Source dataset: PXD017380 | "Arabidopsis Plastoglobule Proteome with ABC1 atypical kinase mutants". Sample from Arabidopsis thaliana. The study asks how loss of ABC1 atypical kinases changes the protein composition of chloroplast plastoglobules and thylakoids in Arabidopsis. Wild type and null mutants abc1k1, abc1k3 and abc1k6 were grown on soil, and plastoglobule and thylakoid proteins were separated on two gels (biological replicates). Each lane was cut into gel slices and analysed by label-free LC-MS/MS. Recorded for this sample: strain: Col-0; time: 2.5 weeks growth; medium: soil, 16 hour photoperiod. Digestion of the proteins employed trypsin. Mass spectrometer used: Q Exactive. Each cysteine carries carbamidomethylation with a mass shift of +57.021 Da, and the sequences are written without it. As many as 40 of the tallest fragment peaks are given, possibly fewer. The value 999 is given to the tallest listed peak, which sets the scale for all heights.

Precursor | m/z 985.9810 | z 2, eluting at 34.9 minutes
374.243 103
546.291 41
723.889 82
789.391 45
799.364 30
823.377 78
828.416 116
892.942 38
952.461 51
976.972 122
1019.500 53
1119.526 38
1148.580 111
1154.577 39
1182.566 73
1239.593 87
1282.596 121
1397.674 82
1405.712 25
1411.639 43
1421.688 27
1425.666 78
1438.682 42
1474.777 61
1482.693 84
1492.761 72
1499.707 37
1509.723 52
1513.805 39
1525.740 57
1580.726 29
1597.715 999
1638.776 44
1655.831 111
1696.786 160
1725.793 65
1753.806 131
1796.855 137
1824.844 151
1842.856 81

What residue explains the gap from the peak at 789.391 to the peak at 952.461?
The observed gap, 163.070, agrees with the residue mass of tyrosine (Y), 163.063.

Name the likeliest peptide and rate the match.
  WEYSTRPVYGWGDVGAK: 0.99

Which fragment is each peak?
374.243,y4
546.291,y6
789.391,y8
799.364,b13^2+
823.377,b6
828.416,y15^2+
892.942,y16^2+
952.461,y9
976.972,parent-H2O^2+
1019.500,b8
1148.580,y11
1182.566,b9
1239.593,b10
1397.674,a11
1425.666,b11
1482.693,b12
1492.761,y14
1597.715,b13
1655.831,y15
1696.786,b14
1753.806,b15
1796.855,a16
1824.844,b16